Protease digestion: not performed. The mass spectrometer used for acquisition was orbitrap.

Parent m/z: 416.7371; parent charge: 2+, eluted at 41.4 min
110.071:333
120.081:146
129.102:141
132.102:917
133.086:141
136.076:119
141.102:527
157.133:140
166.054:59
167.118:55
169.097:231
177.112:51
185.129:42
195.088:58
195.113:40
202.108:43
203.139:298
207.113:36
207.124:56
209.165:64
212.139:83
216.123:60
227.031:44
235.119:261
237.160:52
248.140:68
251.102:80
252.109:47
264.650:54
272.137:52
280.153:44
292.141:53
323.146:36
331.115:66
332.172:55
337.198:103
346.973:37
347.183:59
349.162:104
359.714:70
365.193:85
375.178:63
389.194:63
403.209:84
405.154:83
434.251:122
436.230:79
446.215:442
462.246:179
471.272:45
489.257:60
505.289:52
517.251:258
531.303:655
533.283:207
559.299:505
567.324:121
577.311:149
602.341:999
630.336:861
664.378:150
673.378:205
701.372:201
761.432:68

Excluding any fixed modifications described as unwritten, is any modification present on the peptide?
No modifications to list.

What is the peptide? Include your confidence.
APPHGGIAL (confidence 0.99)

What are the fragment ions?
110.071 = immonium H, 132.102 = y1, 141.102 = a2, 169.097 = b2, 185.129 = y2-18, 202.108 = b4^2, 203.139 = y2, 248.140 = b3-18, 252.109 = internal HGG, 292.141 = internal PHG, 332.172 = internal PPH, 349.162 = internal PHGG, 365.193 = internal HGGI, 389.194 = internal PPHG, 403.209 = b4, 446.215 = internal PPHGG, 462.246 = internal PHGGI, 489.257 = a6, 517.251 = b6, 533.283 = internal PHGGIA, 559.299 = internal PPHGGI, 567.324 = y6, 602.341 = a7, 630.336 = b7, 664.378 = y7, 673.378 = a8, 701.372 = b8, 761.432 = y8